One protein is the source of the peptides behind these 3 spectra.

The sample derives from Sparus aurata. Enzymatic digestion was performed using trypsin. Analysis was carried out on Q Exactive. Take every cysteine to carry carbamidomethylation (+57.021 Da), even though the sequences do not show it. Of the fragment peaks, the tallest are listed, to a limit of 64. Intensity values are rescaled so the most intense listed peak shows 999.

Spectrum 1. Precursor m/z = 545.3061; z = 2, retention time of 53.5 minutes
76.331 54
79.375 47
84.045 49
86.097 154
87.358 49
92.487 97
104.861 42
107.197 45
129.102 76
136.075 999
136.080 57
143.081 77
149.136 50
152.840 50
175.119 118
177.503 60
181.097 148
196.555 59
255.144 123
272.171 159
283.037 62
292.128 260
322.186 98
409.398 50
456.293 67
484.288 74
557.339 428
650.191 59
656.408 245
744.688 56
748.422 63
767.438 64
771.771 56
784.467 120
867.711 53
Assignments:
84.045: immonium Q-NH3
86.097: immonium L/I
136.075: immonium Y
143.081: b2
175.119: y1
255.144: y2-NH3
272.171: y2
292.128: internal YQ
456.293: y4
557.339: y5
656.408: y6
767.438: y7-NH3
784.467: y7
Peptide: AAYQVTALPR - 0.99

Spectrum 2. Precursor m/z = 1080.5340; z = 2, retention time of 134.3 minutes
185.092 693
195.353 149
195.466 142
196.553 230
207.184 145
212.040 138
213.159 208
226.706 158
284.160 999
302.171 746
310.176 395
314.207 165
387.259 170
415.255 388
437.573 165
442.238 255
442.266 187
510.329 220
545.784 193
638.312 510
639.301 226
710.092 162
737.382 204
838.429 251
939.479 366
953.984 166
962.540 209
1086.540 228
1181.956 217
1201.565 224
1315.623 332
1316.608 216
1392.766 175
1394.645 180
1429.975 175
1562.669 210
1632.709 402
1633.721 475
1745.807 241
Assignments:
185.092: b2-H2O
213.159: internal VL
284.160: b3-H2O
302.171: b3
310.176: y2
314.207: internal TVL
387.259: a4
415.255: b4
510.329: b5-H2O
638.312: y5
737.382: y6
838.429: y7
939.479: y8
1086.540: y9
1201.565: y10
1315.623: y11
1632.709: y14
1633.721: y14 13C
1745.807: y15
Peptide: TTVLLADMNDFTTVNDVYK - 0.99

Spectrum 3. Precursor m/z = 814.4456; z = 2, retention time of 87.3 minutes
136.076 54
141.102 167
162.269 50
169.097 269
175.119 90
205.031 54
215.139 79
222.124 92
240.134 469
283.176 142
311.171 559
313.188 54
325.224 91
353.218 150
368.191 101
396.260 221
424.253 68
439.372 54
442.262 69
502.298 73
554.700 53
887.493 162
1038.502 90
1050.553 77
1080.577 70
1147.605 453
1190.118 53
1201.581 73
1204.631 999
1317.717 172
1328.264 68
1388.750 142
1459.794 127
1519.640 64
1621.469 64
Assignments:
136.076: immonium Y
141.102: a2
169.097: b2
175.119: y1
222.124: b3-H2O
240.134: b3
283.176: a4
311.171: b4
313.188: internal AAIG
353.218: internal PAAI
396.260: a5
424.253: b5
502.298: y4
887.493: y8
1050.553: y9
1147.605: y10
1204.631: y11
1317.717: y12
1388.750: y13
1459.794: y14
Peptide: APAAIGPYSQAVLVDR - 0.99

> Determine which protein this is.
2-iminobutanoate/2-iminopropanoate deaminase (RIDA, A0A671VBT4).

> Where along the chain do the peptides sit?
APAAIGPYSQAVLVDR (14-29), TTVLLADMNDFTTVNDVYK (79-97), AAYQVTALPR (108-117).

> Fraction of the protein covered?
45 of 136 residues, which is 33%.